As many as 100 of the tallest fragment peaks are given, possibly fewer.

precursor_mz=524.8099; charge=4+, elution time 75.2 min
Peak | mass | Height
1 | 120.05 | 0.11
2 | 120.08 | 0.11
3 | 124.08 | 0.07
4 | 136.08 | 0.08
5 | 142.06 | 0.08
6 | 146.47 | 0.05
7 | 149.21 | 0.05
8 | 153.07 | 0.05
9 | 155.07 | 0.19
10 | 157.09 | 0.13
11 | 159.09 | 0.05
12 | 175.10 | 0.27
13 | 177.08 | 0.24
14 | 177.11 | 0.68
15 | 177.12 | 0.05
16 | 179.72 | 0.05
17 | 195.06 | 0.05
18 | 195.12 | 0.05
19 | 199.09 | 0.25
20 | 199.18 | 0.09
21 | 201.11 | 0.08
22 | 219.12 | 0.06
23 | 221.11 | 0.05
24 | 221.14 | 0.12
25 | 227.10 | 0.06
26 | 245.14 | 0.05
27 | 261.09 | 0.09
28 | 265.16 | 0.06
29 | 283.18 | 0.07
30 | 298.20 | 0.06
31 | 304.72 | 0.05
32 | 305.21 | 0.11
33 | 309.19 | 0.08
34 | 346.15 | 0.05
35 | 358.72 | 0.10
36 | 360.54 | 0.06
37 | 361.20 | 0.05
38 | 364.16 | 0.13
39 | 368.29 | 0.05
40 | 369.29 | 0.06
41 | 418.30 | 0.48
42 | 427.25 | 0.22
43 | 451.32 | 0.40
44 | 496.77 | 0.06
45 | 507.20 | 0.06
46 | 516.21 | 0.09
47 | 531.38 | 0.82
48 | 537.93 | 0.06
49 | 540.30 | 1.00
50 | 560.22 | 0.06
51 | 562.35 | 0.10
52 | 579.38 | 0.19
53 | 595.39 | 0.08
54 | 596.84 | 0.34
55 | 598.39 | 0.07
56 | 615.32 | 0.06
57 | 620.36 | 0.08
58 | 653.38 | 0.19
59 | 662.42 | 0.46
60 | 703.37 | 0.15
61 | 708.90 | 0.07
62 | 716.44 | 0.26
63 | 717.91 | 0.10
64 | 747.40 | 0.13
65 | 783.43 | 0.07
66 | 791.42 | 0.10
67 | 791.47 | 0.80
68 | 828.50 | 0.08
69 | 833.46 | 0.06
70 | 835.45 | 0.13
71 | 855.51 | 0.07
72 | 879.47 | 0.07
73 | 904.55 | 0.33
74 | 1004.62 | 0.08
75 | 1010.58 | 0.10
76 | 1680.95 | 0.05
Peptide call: (tmtpro)-LLMEIIPEHHQK(tmtpro)
ID confidence: 99%
Modified residues: a TMTpro tag on the N-terminus and a TMTpro tag on K12
Formula: C83[13C]14H160N20[15N]4O24S
Calculated monoisotopic mass: 2095.2109 Da
Bonds covered: 10 of 11
Explained peaks: y1 at 451.32 | y2 at 579.38 | y3 at 716.44 | y3 2+ at 358.72 | y4 2+ at 427.25 | y6 2+ at 540.30 | y6 3+ at 360.54 | y7 2+ at 596.84 | y8 2+ at 653.38 | y9 2+ at 717.91 | y10 2+ at 783.43 | b1 at 418.30 | b2 at 531.38 | b3 at 662.42 | b4 at 791.47 | b5 at 904.55 | y2-NH3 at 562.35 | y9-H2O 2+ at 708.90 | int PE at 227.10 | int ME at 261.09 | int PEH-H2O at 346.15 | int PEH at 364.16 | whole tag at 305.21

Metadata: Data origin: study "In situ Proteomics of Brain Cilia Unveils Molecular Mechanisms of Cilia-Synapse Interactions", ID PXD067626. The sample analysed here came from Mus musculus. Sample details: extract: streptavidin-enriched biotinylated proteins; fraction: fraction 7. Protein digestion was performed with trypsin. Fragmentation by HCD.